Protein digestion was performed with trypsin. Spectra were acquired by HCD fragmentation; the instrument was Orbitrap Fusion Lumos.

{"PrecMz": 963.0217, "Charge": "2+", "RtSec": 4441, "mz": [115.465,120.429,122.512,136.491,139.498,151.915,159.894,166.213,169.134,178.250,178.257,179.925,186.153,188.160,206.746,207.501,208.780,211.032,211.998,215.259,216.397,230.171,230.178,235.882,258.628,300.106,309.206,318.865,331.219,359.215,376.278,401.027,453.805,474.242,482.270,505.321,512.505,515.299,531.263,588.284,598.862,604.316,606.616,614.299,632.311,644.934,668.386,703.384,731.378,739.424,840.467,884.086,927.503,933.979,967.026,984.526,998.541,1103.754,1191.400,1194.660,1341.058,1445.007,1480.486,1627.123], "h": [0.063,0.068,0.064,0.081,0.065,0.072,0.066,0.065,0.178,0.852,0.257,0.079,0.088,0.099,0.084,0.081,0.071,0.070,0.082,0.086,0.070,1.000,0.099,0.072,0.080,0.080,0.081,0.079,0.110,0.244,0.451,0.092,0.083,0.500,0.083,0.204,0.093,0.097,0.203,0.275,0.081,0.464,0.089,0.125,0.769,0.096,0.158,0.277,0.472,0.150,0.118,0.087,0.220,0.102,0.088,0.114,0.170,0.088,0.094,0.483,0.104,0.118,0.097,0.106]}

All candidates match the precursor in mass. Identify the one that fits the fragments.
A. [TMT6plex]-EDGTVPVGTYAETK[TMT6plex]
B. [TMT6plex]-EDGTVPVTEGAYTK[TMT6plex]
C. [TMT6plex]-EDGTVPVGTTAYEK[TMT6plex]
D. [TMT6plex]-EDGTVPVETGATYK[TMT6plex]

Answer: C ([TMT6plex]-EDGTVPVGTTAYEK[TMT6plex]). Series b and y, matched ions: 11 for A, 9 for B, 14 for C and 9 for D.

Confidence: 0.99
Fragment annotation: {"376.278": "y1", "505.321": "y2", "668.386": "y3", "739.424": "y4", "840.467": "y5", "998.541": "y7", "1194.660": "y9", "359.215": "b1", "474.242": "b2", "531.263": "b3", "632.311": "b4", "731.378": "b5", "927.503": "b7", "984.526": "b8", "614.299": "b4-H2O", "331.219": "a1", "604.316": "a4", "703.384": "a5", "230.171": "intact tag"}